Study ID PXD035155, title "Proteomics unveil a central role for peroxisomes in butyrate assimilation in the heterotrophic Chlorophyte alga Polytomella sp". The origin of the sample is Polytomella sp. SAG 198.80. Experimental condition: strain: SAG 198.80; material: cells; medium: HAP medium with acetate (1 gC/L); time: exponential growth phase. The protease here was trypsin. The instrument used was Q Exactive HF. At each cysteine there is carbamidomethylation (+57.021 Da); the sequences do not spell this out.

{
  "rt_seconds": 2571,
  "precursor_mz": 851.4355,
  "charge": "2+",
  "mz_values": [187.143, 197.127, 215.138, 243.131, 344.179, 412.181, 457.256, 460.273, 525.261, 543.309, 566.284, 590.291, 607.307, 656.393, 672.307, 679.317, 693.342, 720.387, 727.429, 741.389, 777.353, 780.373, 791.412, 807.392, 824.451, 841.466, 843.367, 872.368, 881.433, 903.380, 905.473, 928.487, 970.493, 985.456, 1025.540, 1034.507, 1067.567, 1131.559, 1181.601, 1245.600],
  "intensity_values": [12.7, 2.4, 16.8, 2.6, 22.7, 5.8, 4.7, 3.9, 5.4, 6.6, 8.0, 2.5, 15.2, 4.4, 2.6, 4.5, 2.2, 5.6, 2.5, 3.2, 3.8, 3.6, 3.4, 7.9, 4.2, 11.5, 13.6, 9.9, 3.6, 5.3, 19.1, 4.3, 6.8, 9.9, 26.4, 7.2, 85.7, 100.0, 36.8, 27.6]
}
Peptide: TLEINPENAIM[Oxidation]AELK 0.99
Molecular formula: C73H124N18O26S | Calculated monoisotopic mass: 1700.8655 Da | Error: -5.3 ppm | Share of listed intensity explained: 78% | Bonds covered: 9 of 14 | Precursor neutral mass: 1700.856 Da | Order taken from the database: T1-L2, N8-A9, A12-K15
Peak annotations: y10+ at 1131.559, y10-CH4SO+ at 1067.567, y11-CH4SO+ at 1181.601, y11+ at 1245.600, b3+ at 344.179, y8+ at 905.473, b2+ at 215.138, y5+ at 607.307, a2+ at 187.143, y8-CH4SO+ at 841.466, y10++ at 566.284, y9+ at 1034.507, y5-CH4SO+ at 543.309, int(PENA) at 412.181, y6+ at 720.387, int(PENAI) at 525.261, b4+ at 457.256, y6-CH4SO+ at 656.393, y4+ at 460.273, b7-NH3+ at 780.373, int(LE) at 243.131, y7-CH4SO+ at 727.429, b2-H2O+ at 197.127